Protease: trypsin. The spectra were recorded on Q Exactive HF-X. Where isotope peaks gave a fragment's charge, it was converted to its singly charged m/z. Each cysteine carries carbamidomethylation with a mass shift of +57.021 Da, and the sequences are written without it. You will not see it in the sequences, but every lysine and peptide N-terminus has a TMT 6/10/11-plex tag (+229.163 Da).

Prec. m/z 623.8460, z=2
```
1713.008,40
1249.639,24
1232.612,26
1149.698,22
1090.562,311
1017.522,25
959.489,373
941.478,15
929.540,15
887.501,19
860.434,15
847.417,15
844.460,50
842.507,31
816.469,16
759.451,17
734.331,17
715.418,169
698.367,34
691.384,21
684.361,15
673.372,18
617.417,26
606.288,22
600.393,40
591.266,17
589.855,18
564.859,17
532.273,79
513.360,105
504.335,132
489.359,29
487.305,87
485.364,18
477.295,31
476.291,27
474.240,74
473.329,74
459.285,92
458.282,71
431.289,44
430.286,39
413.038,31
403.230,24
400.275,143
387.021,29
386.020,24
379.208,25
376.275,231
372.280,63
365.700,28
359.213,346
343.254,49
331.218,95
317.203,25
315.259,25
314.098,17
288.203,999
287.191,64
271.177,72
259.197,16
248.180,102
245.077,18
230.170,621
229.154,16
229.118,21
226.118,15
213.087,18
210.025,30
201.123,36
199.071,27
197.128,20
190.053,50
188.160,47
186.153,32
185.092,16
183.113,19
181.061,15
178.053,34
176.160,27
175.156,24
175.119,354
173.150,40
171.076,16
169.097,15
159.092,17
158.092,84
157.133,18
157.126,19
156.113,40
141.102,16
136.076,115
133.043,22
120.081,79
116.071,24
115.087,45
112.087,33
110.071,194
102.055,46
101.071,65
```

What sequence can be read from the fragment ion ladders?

The precursor ion (m/z 623.8460, charge 2+) has a neutral mass of 1245.677 Da.

From the C-terminus, the y series, with water plus one proton (19.018) as its origin:
y1 175.119: +156.101 = R
y2 288.203: +113.084 = L/I
y3 403.230: +115.027 = D
y4 532.273: +129.043 = E
y6 734.331: +202.058 = possibly A + M, or D + S
y7 847.417: +113.086 = L/I
From the last y ion up to MH+: 399.27 = possibly A + V, or G + L/I, after taking off the terminal +229.16

From the N-terminus, the b series, with one proton (1.007) as its origin:
b1 287.191: +286.184 = G with the terminal +229.16
b2 400.275: +113.084 = L/I
b3 513.360: +113.085 = L/I
b4 600.393: +87.033 = S
b5 715.418: +115.025 = D
b6 844.460: +129.042 = E
b7 959.489: +115.029 = D
How far from the last b ion to MH+ minus water? 269.19 = possibly L/I + R

The matching sequence is GLLSDEDLR, which has a calculated mass of 1245.677 Da. Caveat: nothing in these steps tells L from I.

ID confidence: 99%
Identified fragments: y1 at 175.119 | y2 at 288.203 | y3 at 403.230 | y4 at 532.273 | y6 at 734.331 | y7 at 847.417 | b1 at 287.191 | b2 at 400.275 | b3 at 513.360 | b4 at 600.393 | b5 at 715.418 | b6 at 844.460 | b7 at 959.489 | y1-NH3 at 158.092 | y2-NH3 at 271.177 | b7-H2O at 941.478 | a1 at 259.197 | a2 at 372.280 | a3 at 485.364 | a6 at 816.469 | imm(E) at 102.055 | imm(R-NH3) at 112.087 | whole tag at 230.170